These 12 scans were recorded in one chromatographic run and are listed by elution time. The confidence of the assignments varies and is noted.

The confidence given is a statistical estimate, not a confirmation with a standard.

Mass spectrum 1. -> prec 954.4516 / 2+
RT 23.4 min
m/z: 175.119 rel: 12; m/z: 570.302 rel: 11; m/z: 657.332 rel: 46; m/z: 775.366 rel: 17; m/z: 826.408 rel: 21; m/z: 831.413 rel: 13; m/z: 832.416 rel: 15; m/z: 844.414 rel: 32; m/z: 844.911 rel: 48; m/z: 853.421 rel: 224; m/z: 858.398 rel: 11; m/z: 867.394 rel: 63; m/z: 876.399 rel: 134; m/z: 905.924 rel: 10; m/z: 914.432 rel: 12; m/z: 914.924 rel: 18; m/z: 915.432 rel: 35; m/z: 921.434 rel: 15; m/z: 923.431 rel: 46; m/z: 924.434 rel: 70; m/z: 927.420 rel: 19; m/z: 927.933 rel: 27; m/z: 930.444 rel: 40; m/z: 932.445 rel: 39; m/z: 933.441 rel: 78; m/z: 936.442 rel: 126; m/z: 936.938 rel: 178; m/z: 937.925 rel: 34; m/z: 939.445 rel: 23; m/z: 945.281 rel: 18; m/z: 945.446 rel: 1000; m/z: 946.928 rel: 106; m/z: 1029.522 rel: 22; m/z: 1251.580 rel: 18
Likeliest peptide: SDGRTSSGFRAESPGPGSR - about even
Ions assigned: 175.119: y1, 570.302: y6, 657.332: y7, 853.421: y17++, 1251.580: b12, 867.394: b18++, 844.414: y17-H2O++, 844.911: y17-NH3++, 858.398: b18-H2O++, 945.446: p-H2O++

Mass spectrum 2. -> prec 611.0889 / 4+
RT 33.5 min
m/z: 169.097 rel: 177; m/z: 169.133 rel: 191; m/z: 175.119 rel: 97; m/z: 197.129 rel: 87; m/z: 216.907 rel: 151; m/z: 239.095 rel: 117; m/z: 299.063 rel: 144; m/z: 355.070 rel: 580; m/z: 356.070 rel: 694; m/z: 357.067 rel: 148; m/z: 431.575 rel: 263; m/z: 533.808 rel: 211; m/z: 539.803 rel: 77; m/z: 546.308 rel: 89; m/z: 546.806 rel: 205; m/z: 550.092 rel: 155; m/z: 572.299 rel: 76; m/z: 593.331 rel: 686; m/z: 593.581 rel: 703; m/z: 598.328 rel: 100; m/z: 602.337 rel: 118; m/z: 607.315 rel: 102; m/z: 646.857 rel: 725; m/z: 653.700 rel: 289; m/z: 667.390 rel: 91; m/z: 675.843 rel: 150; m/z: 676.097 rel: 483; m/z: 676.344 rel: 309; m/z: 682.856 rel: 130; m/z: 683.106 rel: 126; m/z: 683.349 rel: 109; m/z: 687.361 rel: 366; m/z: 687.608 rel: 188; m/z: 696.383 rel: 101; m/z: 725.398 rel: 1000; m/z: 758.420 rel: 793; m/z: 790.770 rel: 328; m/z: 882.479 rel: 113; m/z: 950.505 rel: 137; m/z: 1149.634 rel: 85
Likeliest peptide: APVSQPRVDAKPEVQSQPPRVR - highly likely
Modified residues: none; Precursor error: -1.4 ppm; Intensity explained: 57%; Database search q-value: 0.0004; Taxon: Mus musculus; Order taken from the database: P6-D9, A10-K11, V14-V21
Ions assigned: 175.119: y1, 533.808: y9++, 598.328: y10++, 646.857: y11++, 431.575: y11+++, 653.700: y17+++, 696.383: y18+++, 725.398: y19+++, 758.420: y20+++, 790.770: y21+++, 593.331: y21++++, 169.097: b2, 950.505: b9, 1149.634: b11, 169.133: internal-PV-CO, 197.129: internal-PV, 667.390: internal-PRVDAK, 593.581: y21++++ isotope

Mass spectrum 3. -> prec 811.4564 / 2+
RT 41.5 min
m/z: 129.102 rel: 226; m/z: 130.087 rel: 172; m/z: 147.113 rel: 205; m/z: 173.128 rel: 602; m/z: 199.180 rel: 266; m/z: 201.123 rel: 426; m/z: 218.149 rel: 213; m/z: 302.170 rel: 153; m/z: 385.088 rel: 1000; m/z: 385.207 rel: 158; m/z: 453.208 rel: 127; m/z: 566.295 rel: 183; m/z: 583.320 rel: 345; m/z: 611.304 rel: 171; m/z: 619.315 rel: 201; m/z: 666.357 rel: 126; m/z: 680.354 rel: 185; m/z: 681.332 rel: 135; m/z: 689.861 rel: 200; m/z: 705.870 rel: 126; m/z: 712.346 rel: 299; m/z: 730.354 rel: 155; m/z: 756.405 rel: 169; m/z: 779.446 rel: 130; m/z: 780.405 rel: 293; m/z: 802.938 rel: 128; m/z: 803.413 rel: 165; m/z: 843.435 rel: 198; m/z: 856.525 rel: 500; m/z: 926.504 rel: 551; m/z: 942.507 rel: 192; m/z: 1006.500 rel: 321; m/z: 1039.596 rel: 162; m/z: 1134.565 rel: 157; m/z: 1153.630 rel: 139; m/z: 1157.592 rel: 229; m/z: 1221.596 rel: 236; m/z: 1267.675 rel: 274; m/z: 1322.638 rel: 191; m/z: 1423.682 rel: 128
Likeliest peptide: ILQNNLLGSQGTHVK - highly likely
Modified residues: none; Precursor error: +2.2 ppm; Intensity explained: 33%; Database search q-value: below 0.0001; Order taken from the database: I1-Q3, L7-G8, S9-V14
Ions assigned: 147.113: y1, 756.405: y7, 926.504: y9, 1039.596: y10, 1153.630: y11, 1267.675: y12, 583.320: b5, 129.102: y1-H2O, 130.087: y1-NH3, 689.861: y13-NH3++, 566.295: b5-NH3, 680.354: b13-NH3++, 199.180: a2, 802.938: p-NH3++
Probably co-isolated: SLTTSQYLM[Oxidation]HEVAK/2 at m/z 812.41, with 201.123: b2, 218.149: y2, 302.170: b3, 730.354: y6, 843.435: y7, 1006.500: y8, 1134.565: y9, 1221.596: y10, 1322.638: y11, 1423.682: y12

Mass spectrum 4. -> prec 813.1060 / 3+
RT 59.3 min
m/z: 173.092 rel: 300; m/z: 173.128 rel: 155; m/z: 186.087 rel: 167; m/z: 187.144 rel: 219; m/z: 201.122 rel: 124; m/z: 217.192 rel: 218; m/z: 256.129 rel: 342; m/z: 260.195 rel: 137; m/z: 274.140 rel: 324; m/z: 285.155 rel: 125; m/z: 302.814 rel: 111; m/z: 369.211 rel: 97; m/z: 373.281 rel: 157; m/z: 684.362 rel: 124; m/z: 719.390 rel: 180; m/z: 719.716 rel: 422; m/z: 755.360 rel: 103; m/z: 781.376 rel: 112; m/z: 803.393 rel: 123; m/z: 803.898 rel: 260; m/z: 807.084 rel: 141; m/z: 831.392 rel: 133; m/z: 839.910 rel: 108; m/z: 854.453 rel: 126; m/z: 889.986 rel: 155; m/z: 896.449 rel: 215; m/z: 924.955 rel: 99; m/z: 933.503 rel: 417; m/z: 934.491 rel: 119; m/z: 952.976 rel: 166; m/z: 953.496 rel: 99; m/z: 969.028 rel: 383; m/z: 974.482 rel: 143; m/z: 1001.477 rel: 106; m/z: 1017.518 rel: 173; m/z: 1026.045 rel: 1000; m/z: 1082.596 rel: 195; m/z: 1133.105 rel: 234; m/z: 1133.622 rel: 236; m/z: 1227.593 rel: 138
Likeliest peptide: TATINASASHSRLDDINPTVLIK - highly likely
Modified residues: none; Precursor error: -0.4 ppm; Intensity explained: 58%; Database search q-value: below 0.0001; Taxon: Mus musculus; Order taken from the database: T1-A2, A8-V20, I22-K23
Ions assigned: 260.195: y2, 373.281: y3, 187.144: y3++, 889.986: y16++, 933.503: y17++, 969.028: y18++, 1026.045: y19++, 1082.596: y20++, 1133.105: y21++, 173.092: b2, 274.140: b3, 1017.518: y19-NH3++, 256.129: b3-H2O, 369.211: b4-H2O, 974.482: b19-H2O++, 173.128: internal-TV-CO, 186.087: internal-NA, 201.122: internal-TV

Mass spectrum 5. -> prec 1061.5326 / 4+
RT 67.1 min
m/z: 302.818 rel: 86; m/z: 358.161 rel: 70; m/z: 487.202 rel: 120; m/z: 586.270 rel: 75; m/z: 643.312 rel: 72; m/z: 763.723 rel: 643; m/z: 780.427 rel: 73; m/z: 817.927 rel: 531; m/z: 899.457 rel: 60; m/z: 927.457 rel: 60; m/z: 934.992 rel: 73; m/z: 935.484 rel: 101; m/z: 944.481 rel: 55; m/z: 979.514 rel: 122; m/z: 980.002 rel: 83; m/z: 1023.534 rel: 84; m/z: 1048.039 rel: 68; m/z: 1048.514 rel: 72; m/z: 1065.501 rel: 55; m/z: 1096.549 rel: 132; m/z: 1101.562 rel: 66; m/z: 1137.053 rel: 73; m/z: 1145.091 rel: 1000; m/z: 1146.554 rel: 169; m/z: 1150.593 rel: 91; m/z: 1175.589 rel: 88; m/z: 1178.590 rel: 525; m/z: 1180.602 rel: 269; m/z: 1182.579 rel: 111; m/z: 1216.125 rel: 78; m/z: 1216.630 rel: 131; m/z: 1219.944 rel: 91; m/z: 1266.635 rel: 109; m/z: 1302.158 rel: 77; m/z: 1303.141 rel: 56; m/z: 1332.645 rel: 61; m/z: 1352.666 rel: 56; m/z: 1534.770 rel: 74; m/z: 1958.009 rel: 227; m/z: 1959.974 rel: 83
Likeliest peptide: VEEEVINDQALQALSDSLGTRQPDPPSHVSQAEQVKEAK - about even
Ions assigned: 817.927: y15++, 1145.091: y21++, 763.723: y21+++, 935.484: y26+++, 1219.944: y34+++, 358.161: b3, 487.202: b4, 586.270: b5, 1534.770: b14-H2O

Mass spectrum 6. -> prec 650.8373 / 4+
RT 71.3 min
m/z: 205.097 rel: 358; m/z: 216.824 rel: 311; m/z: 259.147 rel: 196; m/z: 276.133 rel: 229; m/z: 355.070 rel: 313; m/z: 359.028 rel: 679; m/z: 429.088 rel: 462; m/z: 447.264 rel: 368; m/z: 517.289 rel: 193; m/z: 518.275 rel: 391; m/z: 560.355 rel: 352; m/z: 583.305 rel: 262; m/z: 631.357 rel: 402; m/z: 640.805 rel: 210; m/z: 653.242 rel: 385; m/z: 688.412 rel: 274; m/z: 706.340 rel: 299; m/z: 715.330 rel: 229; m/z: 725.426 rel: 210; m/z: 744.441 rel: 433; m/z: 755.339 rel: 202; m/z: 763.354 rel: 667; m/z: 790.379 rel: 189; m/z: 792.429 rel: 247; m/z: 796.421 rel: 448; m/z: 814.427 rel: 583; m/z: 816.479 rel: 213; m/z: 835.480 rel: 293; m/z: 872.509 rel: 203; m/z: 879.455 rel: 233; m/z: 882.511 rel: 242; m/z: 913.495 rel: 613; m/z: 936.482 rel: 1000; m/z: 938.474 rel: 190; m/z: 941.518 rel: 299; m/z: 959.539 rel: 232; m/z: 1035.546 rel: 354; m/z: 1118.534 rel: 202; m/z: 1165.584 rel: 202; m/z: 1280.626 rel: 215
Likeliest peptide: QGVLHLLQSVNMDSDQFQLGRSK - highly likely
Modified residues: none; Precursor error: +0.9 ppm; Intensity explained: 39%; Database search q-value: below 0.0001; Taxon: Mus musculus; Order taken from the database: Q1-V10, S14-Q16, G20-K23
Ions assigned: 447.264: y4, 560.355: y5, 688.412: y6, 835.480: y7, 1165.584: y10, 583.305: y10++, 1280.626: y11, 640.805: y11++, 706.340: y12++, 763.354: y13++, 517.289: b5-H2O, 518.275: b5-NH3, 259.147: b5-H2O++, 631.357: b6-NH3, 744.441: b7-NH3, 872.509: b8-NH3, 959.539: b9-NH3

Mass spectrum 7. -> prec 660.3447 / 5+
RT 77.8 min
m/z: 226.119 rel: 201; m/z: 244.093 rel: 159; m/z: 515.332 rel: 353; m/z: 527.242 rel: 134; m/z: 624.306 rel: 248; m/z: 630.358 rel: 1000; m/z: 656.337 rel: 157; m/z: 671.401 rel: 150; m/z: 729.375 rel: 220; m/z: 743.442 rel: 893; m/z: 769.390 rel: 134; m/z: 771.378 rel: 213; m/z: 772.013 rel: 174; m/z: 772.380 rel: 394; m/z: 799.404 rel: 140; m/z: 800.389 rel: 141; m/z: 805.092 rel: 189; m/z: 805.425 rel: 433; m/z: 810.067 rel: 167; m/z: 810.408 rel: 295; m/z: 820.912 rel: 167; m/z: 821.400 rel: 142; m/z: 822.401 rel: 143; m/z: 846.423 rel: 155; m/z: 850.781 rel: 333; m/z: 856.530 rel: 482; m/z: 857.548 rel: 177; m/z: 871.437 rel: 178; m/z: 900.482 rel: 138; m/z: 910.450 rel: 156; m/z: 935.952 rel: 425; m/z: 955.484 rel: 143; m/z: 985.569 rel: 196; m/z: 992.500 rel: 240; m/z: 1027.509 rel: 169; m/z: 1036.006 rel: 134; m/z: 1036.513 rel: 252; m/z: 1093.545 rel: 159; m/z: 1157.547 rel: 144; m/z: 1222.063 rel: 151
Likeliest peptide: TDKPRLEDKDDLDVTELSNEQLLDQLVR - highly likely
Modified residues: none; Precursor error: +4.1 ppm; Intensity explained: 53%; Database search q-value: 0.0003; Taxon: Mus musculus; Order taken from the database: T1-D8, K9-D13, N19-E20, Q25-R28
Ions assigned: 515.332: y4, 630.358: y5, 743.442: y6, 856.530: y7, 955.484: b8, 771.378: b13++, 820.912: b14++, 871.437: b15++, 935.952: b16++, 624.306: b16+++, 992.500: b17++, 1036.006: b18++, 1157.547: b20++, 1027.509: b18-NH3++, 244.093: internal-NE, 1036.513: b18++ isotope

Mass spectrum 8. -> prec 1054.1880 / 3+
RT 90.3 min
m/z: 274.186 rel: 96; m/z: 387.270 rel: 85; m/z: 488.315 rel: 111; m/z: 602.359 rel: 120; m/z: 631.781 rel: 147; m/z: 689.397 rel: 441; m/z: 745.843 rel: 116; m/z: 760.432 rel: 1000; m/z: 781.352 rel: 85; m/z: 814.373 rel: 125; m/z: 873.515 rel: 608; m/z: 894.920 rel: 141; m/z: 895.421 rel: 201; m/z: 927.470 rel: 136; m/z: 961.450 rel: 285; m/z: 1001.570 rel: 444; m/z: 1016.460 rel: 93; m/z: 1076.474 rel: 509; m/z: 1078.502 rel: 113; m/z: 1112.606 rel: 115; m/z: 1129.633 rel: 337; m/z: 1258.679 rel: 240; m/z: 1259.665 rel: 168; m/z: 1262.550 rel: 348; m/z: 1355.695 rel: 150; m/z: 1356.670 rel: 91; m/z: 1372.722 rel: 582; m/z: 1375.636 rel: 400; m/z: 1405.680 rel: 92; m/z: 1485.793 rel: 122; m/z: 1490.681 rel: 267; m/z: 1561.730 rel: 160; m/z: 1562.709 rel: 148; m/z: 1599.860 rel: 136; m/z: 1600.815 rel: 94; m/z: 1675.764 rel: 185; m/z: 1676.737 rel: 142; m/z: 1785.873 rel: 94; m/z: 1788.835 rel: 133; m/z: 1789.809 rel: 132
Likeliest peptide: DGGSNQRVFDWIDANLNEQQIASNTLVR - almost certain
Modified residues: none; Precursor error: +2.8 ppm; Intensity explained: 88%; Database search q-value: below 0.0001; Taxon: Mus musculus; Order taken from the database: D1-V8, V27-R28
Ions assigned: 274.186: y2, 387.270: y3, 488.315: y4, 602.359: y5, 689.397: y6, 760.432: y7, 873.515: y8, 1001.570: y9, 1129.633: y10, 1258.679: y11, 1372.722: y12, 1485.793: y13, 1599.860: y14, 814.373: b8, 961.450: b9, 1076.474: b10, 1262.550: b11, 631.781: b11++, 1375.636: b12, 1490.681: b13, 745.843: b13++, 1561.730: b14, 781.352: b14++, 1675.764: b15, 1788.835: b16, 894.920: b16++, 1016.460: b18++, 1112.606: y10-NH3, 1355.695: y12-NH3, 1356.670: y23-H2O++, 895.421: b16++ isotope

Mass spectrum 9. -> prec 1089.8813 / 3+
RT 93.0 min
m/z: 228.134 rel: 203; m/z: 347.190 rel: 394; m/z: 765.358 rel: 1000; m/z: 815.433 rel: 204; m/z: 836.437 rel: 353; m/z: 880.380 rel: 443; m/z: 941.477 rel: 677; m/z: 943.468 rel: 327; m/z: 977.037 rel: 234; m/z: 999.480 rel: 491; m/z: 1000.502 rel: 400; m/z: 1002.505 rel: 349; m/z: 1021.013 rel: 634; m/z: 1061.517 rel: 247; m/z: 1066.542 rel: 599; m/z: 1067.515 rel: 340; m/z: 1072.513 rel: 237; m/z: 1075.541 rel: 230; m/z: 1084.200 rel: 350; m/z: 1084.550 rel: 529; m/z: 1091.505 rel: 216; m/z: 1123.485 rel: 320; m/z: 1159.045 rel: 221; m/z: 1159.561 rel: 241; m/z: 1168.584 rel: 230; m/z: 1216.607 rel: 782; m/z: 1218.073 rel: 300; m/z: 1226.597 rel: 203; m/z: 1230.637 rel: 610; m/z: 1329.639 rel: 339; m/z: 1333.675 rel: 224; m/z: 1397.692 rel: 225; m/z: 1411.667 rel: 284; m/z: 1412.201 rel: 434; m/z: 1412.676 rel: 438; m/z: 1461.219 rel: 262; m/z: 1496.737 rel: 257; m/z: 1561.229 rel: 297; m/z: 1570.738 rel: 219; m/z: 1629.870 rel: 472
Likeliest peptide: VGMLWREAGLSWREFLAEGQDVGSFVAEK - highly likely
Modified residues: none; Precursor error: +1.2 ppm; Intensity explained: 36%; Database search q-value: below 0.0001; Taxon: Mus musculus; Order taken from the database: V1-A8, L10-W12, R13-E18, G19-D21, V22-F25, E28-K29
Ions assigned: 347.190: y3, 836.437: y8, 941.477: y17++, 943.468: b8, 1000.502: b9, 1066.542: b18++, 1216.607: b21++, 1411.667: b25++, 1461.219: b26++, 1496.737: b27++, 1061.517: y10-H2O, 1329.639: b24-NH3++, 1084.200: p-NH3+++

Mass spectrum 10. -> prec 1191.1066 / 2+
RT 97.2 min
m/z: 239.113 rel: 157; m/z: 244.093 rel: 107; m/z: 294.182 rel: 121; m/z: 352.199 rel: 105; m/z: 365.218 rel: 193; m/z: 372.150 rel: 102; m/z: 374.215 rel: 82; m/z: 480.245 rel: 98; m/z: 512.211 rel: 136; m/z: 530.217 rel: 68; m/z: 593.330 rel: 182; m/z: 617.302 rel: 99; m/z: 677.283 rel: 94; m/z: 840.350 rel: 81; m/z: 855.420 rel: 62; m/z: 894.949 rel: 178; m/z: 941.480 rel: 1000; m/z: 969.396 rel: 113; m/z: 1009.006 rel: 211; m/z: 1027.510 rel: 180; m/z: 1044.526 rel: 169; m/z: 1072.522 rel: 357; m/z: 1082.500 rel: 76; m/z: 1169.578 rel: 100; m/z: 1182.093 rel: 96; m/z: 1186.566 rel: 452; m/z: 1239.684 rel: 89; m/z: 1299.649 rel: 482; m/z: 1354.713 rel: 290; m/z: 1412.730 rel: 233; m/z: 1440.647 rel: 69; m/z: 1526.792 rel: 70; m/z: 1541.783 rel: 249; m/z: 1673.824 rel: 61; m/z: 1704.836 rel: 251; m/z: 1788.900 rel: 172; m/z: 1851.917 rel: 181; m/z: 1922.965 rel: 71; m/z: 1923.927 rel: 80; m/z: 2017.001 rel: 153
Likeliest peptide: THLTELQRFLDTAFDLDAFK - highly likely
Modified residues: none; Precursor error: -3.2 ppm; Intensity explained: 34%; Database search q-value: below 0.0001; Taxon: Mus musculus; Order taken from the database: T1-H2, T4-L10, T12-A13, F14-D15, F19-K20
Ions assigned: 294.182: y2, 365.218: y3, 480.245: y4, 593.330: y5, 855.420: y7, 1027.510: y9, 239.113: b2, 352.199: b3, 1239.684: b10, 1354.713: b11, 1526.792: b13, 1788.900: b15, 894.949: b15++, 2017.001: b17, 1009.006: b17++, 1044.526: b18++

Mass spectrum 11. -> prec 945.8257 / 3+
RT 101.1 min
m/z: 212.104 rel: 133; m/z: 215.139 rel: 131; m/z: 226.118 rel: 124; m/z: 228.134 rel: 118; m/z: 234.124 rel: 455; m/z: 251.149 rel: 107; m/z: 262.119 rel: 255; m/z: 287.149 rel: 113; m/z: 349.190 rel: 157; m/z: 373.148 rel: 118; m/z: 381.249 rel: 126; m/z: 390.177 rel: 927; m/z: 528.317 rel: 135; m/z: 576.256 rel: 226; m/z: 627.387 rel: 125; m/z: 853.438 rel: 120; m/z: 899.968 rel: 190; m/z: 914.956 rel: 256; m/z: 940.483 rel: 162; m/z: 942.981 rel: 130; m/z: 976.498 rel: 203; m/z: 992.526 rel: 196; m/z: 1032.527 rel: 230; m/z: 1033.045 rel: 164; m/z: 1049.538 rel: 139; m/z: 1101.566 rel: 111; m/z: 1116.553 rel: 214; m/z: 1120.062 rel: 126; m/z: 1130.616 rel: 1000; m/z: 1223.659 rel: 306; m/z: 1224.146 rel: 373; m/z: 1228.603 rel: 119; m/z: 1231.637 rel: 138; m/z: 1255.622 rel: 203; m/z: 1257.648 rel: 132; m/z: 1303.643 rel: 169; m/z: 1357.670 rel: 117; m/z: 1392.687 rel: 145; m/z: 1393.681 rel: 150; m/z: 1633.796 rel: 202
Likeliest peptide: NFQWPVLAFVIQHHDLEGLEIAMK - highly likely
Modified residues: none; Precursor error: -0.9 ppm; Intensity explained: 54%; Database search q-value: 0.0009; Taxon: Mus musculus; Order taken from the database: N1-F2, P5-A8, F9-Q12, H14-I21, A22-K24
Ions assigned: 349.190: y3, 1255.622: y11, 1392.687: y12, 940.483: y16++, 1130.616: y20++, 1223.659: y21++, 262.119: b2, 390.177: b3, 576.256: b4, 1101.566: y10-NH3, 373.148: b3-NH3, 234.124: a2, 381.249: internal-PVLA, 528.317: internal-PVLAF, 627.387: internal-PVLAFV, 1393.681: y12 isotope

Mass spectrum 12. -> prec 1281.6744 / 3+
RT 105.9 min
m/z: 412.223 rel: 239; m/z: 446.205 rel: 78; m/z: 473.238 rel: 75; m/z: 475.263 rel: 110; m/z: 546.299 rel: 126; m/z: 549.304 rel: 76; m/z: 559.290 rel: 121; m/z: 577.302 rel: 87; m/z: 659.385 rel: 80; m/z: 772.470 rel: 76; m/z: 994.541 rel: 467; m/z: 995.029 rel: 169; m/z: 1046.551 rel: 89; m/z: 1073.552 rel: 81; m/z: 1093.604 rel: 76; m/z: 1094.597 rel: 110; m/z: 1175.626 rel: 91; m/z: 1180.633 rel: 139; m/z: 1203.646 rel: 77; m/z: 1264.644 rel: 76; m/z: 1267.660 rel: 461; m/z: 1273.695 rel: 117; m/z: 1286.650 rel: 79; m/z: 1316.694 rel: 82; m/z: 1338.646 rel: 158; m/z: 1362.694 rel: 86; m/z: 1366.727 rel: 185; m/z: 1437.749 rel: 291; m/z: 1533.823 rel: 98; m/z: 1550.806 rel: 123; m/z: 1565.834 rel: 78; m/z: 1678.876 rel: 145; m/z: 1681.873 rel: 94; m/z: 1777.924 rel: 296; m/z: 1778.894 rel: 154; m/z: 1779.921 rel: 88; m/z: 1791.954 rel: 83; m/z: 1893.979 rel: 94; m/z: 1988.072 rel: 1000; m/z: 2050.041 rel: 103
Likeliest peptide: DKPTYSVLLGQLFAFIGTNPDQAVSSSSFLLAAQTR - highly likely
Modified residues: none; Precursor error: +3.2 ppm; Intensity explained: 38%; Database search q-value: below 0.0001; Taxon: Mus musculus; Order taken from the database: D1-L12, F13-A14, F15-I16, G17-N19, P20-D21, S27-F29, A33-R36
Ions assigned: 475.263: y4, 546.299: y5, 659.385: y6, 772.470: y7, 1093.604: y10, 1180.633: y11, 1267.660: y12, 1366.727: y13, 1437.749: y14, 1565.834: y15, 1777.924: y17, 2050.041: y20, 1264.644: y24++, 1533.823: b14, 1791.954: y34-NH3++, 1073.552: b20-NH3++

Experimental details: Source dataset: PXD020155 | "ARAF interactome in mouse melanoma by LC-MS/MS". Sample origin: Mus musculus. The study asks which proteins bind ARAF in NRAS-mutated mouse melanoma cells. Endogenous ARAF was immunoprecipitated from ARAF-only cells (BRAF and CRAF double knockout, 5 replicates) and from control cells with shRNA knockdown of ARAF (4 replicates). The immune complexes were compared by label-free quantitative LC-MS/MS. Recorded for this sample: strain: NRAS-mutated mouse melanoma cells; material: cultured melanoma cells; medium: HAM F-12 with 10% fetal bovine serum; extract: anti-ARAF immunoprecipitation, on-bead tryptic digest. Protease: trypsin. The instrument was Q Exactive HF-X, and the fragmentation method was HCD.